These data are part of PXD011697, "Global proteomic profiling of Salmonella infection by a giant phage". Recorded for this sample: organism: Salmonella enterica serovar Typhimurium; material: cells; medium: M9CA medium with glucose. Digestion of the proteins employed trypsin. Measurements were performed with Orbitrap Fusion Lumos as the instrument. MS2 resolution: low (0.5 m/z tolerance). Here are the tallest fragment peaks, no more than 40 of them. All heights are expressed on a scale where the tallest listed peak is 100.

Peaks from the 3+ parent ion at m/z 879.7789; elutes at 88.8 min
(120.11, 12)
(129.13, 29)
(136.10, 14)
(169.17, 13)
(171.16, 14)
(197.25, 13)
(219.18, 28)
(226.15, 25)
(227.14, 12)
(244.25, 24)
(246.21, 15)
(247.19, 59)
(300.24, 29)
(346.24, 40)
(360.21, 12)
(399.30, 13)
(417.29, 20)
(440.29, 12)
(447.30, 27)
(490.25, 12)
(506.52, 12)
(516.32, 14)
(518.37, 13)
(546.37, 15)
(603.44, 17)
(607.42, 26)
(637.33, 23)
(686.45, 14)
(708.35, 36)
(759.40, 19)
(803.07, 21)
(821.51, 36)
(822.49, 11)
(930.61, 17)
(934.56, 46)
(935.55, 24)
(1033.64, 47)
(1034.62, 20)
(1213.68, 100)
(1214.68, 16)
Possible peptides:
  DKPVYGVANDM[Oxidation]QGNVVLLAFDEVK (99%)
Elemental formula: C117H185N29O38S
Matched intensity: 48%
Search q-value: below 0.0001
Stretches of unproven order: D1-K2, G6-V7, A8-V15, D21-E22, V23-K24
Fragment assignments: {"120.11": "immonium F", "129.13": "y1-H2O", "136.10": "immonium Y", "171.16": "b3++", "226.15": "b2-H2O", "244.25": "b2", "246.21": "y2", "440.29": "b4", "490.25": "y4", "603.44": "b5", "637.33": "y5", "708.35": "y6", "759.40": "b7", "803.07": "b15++", "821.51": "y7", "822.49": "y7 isotope", "934.56": "y8", "935.55": "y8 isotope", "1033.64": "y9", "1034.62": "y9 isotope"}